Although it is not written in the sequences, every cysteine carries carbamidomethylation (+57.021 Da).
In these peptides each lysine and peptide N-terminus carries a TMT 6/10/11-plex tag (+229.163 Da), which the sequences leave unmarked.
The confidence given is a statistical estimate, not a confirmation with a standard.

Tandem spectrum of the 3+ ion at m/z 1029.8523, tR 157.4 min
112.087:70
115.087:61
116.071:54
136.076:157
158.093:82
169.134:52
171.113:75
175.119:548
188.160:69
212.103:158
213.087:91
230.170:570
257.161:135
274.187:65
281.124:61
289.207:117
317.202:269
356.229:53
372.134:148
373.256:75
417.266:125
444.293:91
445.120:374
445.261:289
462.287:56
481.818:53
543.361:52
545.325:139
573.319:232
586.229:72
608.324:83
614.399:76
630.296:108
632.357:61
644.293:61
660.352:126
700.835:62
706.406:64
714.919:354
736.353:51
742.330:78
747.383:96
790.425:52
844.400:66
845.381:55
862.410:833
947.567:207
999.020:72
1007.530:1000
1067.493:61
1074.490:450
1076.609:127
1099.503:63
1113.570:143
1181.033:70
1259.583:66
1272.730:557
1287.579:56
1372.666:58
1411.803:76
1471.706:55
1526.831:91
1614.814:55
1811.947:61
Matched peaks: 112.087 = immonium R-NH3 | 136.076 = immonium Y | 158.093 = y1-NH3 | 171.113 = AV internal | 175.119 = y1 | 212.103 = PN internal | 213.087 = DP internal | 230.170 = whole tag | 257.161 = y2-NH3 | 274.187 = y2 | 289.207 = a1 | 317.202 = b1 | 356.229 = y3-NH3 | 372.134 = PNC internal | 373.256 = y3 | 417.266 = a2 | 444.293 = y4 | 445.261 = b2 | 543.361 = y5 | 545.325 = a3 | 573.319 = b3 | 586.229 = PNCVD internal | 614.399 = y6 | 632.357 = a4 | 660.352 = b4 | 706.406 = y13-NH3++ | 714.919 = y13++ | 742.330 = PNCVDR internal | 747.383 = b5 | 844.400 = b6-H2O | 845.381 = b6-NH3 | 862.410 = b6 | 947.567 = y9 | 999.020 = y18-NH3++ | 1007.530 = y18++ | 1074.490 = b8 | 1076.609 = y10 | 1099.503 = b18++ | 1113.570 = y20++ | 1181.033 = b19++ | 1272.730 = y12 | 1411.803 = y13-NH3 | 1526.831 = y14-NH3
Candidate sequences:
#1 SQQSSDPDPNCVDRPVEGYLAVAVVR: 99%
Mods: only the fixed ones | Molecular formula: C128[13C]4H212N37[15N]O45S | Intensity explained: 84% | Observed mass: 3086.535 Da | Residues whose order the peaks leave open: P7-D8, P9-D13, P15-V16

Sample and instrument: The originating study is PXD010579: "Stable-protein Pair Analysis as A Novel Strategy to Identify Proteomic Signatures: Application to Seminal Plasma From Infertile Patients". In terms of species, the sample is from Homo sapiens. The study sought seminal plasma proteome signatures of infertile men grouped by semen parameters (normozoospermic, asthenozoospermic, oligozoospermic, azoospermic; 4 each). It used TMT 10-plex quantification in two multiplex pools, each with 8 patient samples plus a pooled internal control, and analysed stable-protein pairs. The single deposited run is one multiplexed pool mixing several patient groups. Sample conditions: material: seminal plasma. The proteins were cleaved with trypsin. Acquisition details: instrument LTQ Orbitrap Velos, fragmentation HCD.